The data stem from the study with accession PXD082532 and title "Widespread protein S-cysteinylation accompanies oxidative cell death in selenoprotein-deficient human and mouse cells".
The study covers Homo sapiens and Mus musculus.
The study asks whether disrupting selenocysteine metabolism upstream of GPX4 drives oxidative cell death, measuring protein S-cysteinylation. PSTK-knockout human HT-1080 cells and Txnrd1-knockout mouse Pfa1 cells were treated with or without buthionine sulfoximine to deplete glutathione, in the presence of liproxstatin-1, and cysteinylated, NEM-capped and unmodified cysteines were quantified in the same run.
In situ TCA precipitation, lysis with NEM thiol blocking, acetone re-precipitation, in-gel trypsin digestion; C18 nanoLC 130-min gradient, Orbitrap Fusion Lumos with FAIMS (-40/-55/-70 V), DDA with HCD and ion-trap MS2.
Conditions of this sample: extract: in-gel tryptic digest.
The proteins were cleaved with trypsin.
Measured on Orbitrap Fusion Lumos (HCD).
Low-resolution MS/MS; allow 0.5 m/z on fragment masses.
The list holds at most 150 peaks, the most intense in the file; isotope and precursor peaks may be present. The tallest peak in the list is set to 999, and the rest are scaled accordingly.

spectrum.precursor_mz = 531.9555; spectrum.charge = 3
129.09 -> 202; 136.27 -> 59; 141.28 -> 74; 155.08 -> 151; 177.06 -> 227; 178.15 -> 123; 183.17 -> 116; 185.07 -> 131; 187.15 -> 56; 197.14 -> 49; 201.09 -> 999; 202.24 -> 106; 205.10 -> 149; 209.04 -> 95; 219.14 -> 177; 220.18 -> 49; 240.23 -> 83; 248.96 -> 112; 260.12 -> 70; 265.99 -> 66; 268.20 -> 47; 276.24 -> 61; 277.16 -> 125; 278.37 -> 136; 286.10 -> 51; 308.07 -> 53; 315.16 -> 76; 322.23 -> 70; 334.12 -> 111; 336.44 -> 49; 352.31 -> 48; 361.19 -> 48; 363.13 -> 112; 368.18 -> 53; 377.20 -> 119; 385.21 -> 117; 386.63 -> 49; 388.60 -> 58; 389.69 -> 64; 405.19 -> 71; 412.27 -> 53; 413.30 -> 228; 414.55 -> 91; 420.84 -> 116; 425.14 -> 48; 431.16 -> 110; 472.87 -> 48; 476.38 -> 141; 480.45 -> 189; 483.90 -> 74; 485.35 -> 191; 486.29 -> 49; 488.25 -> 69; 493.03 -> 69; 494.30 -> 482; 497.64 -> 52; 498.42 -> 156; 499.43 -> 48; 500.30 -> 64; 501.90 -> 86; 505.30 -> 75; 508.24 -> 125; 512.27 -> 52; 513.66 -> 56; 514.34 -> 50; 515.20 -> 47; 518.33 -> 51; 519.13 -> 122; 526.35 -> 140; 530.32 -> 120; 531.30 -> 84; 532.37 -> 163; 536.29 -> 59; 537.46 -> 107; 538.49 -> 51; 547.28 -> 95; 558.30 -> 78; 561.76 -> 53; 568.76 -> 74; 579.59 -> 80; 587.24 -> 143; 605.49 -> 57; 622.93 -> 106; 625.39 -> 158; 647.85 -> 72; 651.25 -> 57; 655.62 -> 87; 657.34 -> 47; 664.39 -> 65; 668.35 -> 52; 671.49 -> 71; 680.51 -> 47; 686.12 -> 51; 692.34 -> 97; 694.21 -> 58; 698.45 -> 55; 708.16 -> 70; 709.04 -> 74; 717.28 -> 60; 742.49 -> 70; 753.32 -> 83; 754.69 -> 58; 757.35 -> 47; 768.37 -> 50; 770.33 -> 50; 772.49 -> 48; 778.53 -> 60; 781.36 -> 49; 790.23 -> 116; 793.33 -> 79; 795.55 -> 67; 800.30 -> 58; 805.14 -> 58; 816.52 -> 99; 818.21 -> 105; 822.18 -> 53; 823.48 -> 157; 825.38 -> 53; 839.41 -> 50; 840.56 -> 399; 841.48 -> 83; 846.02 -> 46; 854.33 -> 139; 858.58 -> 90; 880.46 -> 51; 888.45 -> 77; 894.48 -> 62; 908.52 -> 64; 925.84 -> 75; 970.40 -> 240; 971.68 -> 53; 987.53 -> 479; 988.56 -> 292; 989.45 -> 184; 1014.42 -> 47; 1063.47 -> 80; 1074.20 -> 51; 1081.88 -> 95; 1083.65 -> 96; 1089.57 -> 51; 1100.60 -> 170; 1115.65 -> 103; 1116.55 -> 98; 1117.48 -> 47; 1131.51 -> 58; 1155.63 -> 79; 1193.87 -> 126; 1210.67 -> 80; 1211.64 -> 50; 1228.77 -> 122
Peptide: [+42.0106]-LKEIVTNFLAGFEA
Assignment confidence: fair
Other contenders: LK[+42.0106]EIVTNFLAGFEA [speculative]
These differ only in where the modification sits.
Peak identities (top candidate):
- 201.09: y2-H2O
- 219.14: y2
- 385.21: a3
- 405.19: y4-H2O
- 413.30: b3
- 420.84: b7++
- 494.30: y5
- 526.35: b4
- 625.39: b5
- 840.56: b7
- 841.48: b7 M+1
- 987.53: b8
- 988.56: b8 M+1
- 1100.60: b9
- 1210.67: b11-H2O
- 1211.64: b11-H2O M+1
- 1228.77: b11